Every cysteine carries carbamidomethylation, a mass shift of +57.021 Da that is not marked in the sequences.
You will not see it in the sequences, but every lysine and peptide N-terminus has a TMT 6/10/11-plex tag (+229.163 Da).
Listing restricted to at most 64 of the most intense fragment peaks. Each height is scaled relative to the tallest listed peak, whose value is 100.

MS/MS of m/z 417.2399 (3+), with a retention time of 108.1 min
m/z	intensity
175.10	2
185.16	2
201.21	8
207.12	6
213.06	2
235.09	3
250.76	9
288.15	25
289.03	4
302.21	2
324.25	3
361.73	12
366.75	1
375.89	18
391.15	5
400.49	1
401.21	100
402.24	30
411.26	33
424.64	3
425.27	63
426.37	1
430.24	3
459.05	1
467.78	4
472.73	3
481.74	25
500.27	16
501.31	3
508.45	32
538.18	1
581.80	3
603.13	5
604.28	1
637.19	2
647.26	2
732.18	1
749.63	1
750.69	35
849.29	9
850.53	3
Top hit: GIGEYVNIR, probability 0.75
Neutral mass: 1248.698 Da
Assigned peaks:
175.10 y(1) +R
288.15 y(2) +I
424.64 b(6)^2+
481.74 b(7)^2+ +N
472.73 b(7)-H2O^2+
411.26 precursor-H2O^3+

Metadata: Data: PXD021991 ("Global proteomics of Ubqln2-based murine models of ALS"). Species listed for the study: Homo sapiens and Mus musculus. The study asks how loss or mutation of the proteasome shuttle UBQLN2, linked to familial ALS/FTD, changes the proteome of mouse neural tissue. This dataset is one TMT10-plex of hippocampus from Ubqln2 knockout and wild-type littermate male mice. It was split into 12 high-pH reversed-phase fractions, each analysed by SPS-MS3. Sample conditions: material: hippocampus; tmt channels: Ubqln2 knockout and wild type littermates mixed; method: TMT10-plex SPS-MS3, Orbitrap Fusion; fraction: 5. The proteins had been digested by trypsin. The data were collected using CID fragmentation. Fragment tolerance: 0.5 m/z.